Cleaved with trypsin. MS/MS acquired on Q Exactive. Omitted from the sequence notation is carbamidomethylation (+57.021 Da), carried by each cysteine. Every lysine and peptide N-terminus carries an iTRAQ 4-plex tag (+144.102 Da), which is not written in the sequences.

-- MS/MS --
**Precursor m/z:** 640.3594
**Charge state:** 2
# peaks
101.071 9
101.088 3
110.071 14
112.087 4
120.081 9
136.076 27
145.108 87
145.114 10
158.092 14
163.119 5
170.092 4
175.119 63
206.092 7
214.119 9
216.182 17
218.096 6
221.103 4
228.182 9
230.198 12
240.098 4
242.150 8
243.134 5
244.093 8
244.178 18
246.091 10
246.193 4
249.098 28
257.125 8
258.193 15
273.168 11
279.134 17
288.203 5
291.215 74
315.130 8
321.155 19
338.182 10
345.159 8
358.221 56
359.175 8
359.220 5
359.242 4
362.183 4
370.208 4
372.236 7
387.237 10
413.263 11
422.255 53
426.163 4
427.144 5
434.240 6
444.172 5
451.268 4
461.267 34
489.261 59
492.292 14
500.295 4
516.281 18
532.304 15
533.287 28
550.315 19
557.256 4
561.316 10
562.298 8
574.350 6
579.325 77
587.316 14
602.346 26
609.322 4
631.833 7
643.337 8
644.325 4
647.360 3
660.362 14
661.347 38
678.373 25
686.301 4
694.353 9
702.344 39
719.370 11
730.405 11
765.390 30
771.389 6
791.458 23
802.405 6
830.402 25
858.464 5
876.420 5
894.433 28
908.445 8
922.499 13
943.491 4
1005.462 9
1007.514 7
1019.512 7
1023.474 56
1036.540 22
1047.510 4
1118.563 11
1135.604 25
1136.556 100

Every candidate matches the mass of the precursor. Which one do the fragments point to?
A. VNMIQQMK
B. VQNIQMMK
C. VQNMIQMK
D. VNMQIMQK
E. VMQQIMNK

Answer: A

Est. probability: 0.99
Peak assignments: cleaved tag = 145.108 | y1 = 291.215 | b3 = 489.261 | b2 = 358.221 | y2 = 422.255 | y4-NH3 = 661.347 | a3 = 461.267 | y3-NH3 = 533.287 | b4 = 602.346 | y4 = 678.373 | y5 = 791.458 | y7 = 1036.540 | y3 = 550.315 | b1 = 244.178 | a1 = 216.182 | y3-H2O = 532.304 | y4-H2O = 660.362 | y6 = 922.499 | b5 = 730.405 | imm(Q) = 101.071 | int NMI = 359.175 | y7-NH3 = 1019.512 | a4 = 574.350 | b6 = 858.464 | int IQQ = 370.208